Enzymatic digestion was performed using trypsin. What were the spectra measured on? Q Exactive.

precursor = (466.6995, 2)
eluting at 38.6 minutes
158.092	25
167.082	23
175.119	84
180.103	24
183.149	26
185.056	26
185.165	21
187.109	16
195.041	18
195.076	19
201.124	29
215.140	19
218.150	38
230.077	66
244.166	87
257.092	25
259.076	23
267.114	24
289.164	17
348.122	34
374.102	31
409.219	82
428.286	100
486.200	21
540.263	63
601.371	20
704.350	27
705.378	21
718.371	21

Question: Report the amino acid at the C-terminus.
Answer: R, arginine.

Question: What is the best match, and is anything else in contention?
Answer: DNYMYAR (95%)

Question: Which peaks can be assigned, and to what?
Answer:
- y1-NH3, 158.092
- y1, 175.119
- b2, 230.077
- y3, 409.219
- y4, 540.263

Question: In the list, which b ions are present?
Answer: b2.

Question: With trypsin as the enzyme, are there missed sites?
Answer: Zero missed sites.

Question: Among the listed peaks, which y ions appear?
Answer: y1, y3 and y4.